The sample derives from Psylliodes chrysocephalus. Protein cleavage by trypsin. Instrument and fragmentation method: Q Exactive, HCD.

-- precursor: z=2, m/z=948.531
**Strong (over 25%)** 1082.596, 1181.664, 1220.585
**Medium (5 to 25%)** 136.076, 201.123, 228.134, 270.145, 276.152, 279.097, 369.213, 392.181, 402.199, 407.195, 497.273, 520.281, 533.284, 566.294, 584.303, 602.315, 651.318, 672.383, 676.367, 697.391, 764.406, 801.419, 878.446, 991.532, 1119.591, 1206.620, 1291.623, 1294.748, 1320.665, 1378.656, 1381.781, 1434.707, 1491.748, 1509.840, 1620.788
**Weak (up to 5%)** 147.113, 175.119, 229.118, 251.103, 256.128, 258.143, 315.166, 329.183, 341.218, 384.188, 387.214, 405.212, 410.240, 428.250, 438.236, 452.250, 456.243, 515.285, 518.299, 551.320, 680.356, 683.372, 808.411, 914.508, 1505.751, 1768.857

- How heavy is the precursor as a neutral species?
  1895.047 Da, which is the difference m/z − 1.00728 multiplied by 2.

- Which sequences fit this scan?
  ISSVQSIVPALELANAQR (secure)

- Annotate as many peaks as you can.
  y1 at 175.12, b2 at 201.12, internal-VQ at 228.13, b3-H2O at 270.15, internal-SVQ at 315.17, internal-QSI at 329.18, b4-H2O at 369.21, internal-SSVQ at 402.20, internal-VQSI at 428.25, b5-H2O at 497.27, b5 at 515.29, y10-NH3²⁺ at 533.28, b6-H2O at 584.30, b6 at 602.32, y6 at 672.38, b7-H2O at 697.39, y7 at 801.42, y8 at 914.51, y10 at 1082.60, y11 at 1181.66, y12 at 1294.75, y13 at 1381.78, y14 at 1509.84
Likely also present: YDLANNSQLNLMLMEK [z=2] - y1 at 147.11, b2 at 279.10, b3 at 392.18, y3 at 407.20, y4 at 520.28, y5 at 651.32, y6 at 764.41, y7 at 878.45, y8 at 991.53, y9 at 1119.59, y10 at 1206.62, y11 at 1320.67, y12 at 1434.71, y13 at 1505.75